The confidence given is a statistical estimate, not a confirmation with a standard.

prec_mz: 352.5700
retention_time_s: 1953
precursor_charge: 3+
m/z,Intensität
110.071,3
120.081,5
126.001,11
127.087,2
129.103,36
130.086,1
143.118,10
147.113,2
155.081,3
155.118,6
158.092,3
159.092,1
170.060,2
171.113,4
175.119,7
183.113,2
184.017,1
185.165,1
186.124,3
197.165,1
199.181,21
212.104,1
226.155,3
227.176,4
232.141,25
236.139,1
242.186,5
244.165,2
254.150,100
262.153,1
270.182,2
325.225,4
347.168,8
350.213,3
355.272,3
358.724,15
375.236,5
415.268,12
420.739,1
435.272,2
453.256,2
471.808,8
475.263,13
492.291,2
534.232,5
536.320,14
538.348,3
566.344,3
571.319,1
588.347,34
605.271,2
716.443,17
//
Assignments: 175.119 -> y1, 232.141 -> y2, 347.168 -> y3, 475.263 -> y4, 588.347 -> y5, 716.443 -> y6, 358.724 -> y6++, 415.268 -> y7++, 471.808 -> y8++, 227.176 -> b2, 355.272 -> b6++, 158.092 -> y1-NH3, 571.319 -> y5-NH3, 350.213 -> y6-NH3++, 199.181 -> a2, 242.186 -> internal IK
Sequence: LLIKLKDGR
Chance of being right: 99%
Modified residues: none
Mass error: +1.8 ppm
Backbone bonds with an ion: 8 of 8
Taxon: Homo sapiens
Observed mass: 1054.688 Da
Order not fixed by the main ion series: none

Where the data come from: Biological source: Homo sapiens. Enzymatic digestion was performed using trypsin. Tandem mass spectra were obtained by HCD.